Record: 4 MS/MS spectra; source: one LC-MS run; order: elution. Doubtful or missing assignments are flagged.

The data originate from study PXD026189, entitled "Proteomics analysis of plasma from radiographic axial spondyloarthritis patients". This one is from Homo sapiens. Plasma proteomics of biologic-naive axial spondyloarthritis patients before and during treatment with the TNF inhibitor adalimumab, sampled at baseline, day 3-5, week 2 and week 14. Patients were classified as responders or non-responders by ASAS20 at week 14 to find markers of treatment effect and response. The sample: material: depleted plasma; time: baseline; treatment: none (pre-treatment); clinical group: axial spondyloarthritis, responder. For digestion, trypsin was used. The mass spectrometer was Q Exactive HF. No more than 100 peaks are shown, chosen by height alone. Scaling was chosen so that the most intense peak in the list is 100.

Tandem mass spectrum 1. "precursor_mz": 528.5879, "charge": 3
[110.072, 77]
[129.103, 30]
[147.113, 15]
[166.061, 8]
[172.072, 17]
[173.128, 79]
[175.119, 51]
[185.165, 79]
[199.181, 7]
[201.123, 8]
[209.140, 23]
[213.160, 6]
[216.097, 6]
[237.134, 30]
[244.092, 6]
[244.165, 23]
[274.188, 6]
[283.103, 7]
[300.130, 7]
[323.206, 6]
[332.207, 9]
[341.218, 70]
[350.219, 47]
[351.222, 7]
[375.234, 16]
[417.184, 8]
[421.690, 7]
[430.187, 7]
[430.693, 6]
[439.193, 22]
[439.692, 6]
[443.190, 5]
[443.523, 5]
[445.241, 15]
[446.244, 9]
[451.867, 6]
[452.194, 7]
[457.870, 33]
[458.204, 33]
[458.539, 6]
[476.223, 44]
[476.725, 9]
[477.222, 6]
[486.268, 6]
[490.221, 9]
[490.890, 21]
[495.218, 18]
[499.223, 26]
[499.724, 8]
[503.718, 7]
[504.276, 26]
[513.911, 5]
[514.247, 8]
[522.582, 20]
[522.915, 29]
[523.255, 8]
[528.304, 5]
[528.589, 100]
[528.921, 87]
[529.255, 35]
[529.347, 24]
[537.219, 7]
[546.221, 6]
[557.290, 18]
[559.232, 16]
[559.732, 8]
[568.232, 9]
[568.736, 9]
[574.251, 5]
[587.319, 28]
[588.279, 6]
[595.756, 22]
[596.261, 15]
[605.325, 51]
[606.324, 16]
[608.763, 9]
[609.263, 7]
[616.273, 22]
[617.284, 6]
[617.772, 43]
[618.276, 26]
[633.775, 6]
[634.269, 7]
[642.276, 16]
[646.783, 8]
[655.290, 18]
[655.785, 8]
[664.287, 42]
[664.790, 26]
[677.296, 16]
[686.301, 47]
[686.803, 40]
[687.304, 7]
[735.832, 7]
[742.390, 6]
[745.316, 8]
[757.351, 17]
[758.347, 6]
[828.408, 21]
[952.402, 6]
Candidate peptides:
* LVHVEEPHTETVR + a calcium ion in place of two protons (+37.947 Da) (site open) (90%)
Peak assignments:
Imm-H: 110.072
int. TV-28: 173.128
y_1: 175.119
a_2: 185.165
int. TV: 201.123
int. VH-28: 209.140
b_2: 213.160
int. VH: 237.134
y_2: 274.188
b_3-18: 332.207
b_3: 350.219
b_3 M+1: 351.222
y_3: 375.234
b_7^2: 421.690
y_11^3: 457.870
y_11^3 M+1: 458.204
y_11^3 M+2: 458.539
y_4-18: 486.268
b_8^2: 490.221
y_12^3: 490.890
y_8^2: 503.718
y_4: 504.276
parent-18^3: 522.582
parent-17^3: 522.915
parent-17^3 M+1: 523.255
parent^3: 528.589
parent^3 M+1: 528.921
parent^3 M+2: 529.255
y_9-18^2: 559.232
y_9-18^2 M+1: 559.732
y_9^2: 568.232
y_9^2 M+1: 568.736
y_5-18: 587.319
y_5: 605.325
y_5 M+1: 606.324
y_10-18^2: 608.763
y_10-18^2 M+1: 609.263
y_10^2: 617.772
y_10^2 M+1: 618.276
b_11-18^2: 646.783
y_11-18^2: 677.296
y_11^2: 686.301
y_11^2 M+1: 686.803
y_11^2 M+2: 687.304
y_12^2: 735.832
y_6: 742.390
b_6: 745.316

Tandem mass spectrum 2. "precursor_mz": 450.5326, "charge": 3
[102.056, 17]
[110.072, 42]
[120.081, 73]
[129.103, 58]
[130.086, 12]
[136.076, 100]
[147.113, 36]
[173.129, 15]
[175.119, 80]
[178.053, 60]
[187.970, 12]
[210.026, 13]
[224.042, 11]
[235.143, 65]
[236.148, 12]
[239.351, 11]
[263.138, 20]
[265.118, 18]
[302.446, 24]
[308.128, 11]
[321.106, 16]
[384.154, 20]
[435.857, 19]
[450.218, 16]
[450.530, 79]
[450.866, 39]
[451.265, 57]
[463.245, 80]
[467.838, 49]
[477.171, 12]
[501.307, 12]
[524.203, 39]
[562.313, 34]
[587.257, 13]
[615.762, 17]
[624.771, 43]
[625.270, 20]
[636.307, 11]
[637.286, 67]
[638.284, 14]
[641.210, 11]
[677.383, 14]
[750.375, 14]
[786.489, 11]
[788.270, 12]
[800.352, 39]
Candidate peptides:
* TGESVEFVC[Carbamidomethyl]KR, carrying a calcium ion in place of two protons (+37.947 Da) at an undetermined site (90%)
Peak assignments:
Imm-E: 102.056
Imm-F: 120.081
y_1: 175.119
parent^3: 450.530
parent^3 M+1: 450.866
y_3: 463.245
y_4: 562.313
y_9-18^2: 587.257
y_10-18^2: 615.762
y_10^2: 624.771
y_10^2 M+1: 625.270
b_6: 641.210
b_7: 788.270

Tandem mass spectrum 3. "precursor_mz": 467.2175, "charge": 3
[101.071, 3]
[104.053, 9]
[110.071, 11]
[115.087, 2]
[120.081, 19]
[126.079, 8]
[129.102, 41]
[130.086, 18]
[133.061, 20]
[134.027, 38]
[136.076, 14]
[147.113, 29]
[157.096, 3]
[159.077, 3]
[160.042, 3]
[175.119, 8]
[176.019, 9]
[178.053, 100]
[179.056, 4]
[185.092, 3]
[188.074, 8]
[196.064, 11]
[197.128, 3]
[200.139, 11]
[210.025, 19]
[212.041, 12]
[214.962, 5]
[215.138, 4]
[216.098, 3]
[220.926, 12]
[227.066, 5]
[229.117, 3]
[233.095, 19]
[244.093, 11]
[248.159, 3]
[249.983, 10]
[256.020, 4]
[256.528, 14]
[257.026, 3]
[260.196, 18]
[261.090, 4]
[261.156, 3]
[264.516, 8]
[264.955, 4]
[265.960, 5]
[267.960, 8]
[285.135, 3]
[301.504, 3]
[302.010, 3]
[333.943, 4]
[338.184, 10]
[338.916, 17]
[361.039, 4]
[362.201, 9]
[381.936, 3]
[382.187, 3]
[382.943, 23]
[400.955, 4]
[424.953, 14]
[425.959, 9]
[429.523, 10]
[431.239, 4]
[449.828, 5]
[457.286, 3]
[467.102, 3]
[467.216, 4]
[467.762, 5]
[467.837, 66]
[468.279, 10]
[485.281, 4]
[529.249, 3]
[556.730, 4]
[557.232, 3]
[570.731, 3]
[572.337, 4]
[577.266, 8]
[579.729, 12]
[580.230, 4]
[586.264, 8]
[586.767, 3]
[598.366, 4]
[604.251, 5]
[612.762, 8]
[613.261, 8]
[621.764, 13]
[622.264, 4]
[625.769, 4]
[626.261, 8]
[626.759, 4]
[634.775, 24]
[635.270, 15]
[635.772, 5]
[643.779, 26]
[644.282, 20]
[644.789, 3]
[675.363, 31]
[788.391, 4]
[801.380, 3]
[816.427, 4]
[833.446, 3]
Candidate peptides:
* VENEKTEGTNLK + a calcium ion in place of two protons (+37.947 Da) (site open) (25%)
Peak assignments:
y_1-18: 129.102
y_1-17: 130.086
y_1: 147.113
b_2: 229.117
y_2: 260.196
y_4-18: 457.286
parent^3: 467.216
y_9^2: 529.249
b_10^2: 570.731
y_10-18^2: 577.266
y_10^2: 586.264
y_10^2 M+1: 586.767

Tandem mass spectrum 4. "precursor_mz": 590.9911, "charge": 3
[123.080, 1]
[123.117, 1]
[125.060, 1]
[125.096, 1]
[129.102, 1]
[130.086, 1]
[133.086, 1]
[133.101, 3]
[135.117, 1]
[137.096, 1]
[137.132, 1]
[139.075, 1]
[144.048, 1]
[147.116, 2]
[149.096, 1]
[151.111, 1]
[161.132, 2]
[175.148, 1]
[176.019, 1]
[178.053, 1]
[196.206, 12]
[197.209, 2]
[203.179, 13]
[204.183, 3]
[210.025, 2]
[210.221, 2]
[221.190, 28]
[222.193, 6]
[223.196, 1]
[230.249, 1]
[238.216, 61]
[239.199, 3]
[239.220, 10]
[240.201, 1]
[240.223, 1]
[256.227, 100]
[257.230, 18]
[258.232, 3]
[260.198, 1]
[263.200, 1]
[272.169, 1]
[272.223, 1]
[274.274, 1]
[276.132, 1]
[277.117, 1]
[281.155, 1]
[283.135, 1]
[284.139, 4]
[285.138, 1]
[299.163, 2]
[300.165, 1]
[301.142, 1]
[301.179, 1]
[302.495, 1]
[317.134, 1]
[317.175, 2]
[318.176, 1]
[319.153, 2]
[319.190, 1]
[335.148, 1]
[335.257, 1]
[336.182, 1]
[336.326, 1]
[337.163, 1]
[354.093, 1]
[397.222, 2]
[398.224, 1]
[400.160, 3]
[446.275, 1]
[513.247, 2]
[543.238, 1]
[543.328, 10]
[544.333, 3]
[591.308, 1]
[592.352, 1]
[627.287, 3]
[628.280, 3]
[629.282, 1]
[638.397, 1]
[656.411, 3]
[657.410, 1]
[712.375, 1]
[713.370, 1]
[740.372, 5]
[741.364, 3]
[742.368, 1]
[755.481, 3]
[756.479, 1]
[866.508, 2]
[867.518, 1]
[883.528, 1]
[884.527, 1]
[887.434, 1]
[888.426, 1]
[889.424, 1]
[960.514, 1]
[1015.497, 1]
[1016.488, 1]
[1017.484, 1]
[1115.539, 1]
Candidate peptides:
* DFHIN[Deamidated]LFQVLPWLK (55%)
* DFHINLFQ[Deamidated]VLPWLK (15%)
Peak assignments for the leading candidate:
y_1-18: 129.102
y_1-17: 130.086
y_2: 260.198
y_4^2: 272.169
b_3: 400.160
y_3: 446.275
b_4: 513.247
y_4: 543.328
y_4 M+1: 544.333
b_5: 628.280
b_5 M+1: 629.282
y_5: 656.411
y_5 M+1: 657.410
b_6: 741.364
b_6 M+1: 742.368
y_6: 755.481
y_6 M+1: 756.479
y_7-17: 866.508
y_7-17 M+1: 867.518
y_7: 883.528
y_7 M+1: 884.527
b_7: 888.426
b_7 M+1: 889.424
b_8: 1016.488
b_8 M+1: 1017.484
b_9: 1115.539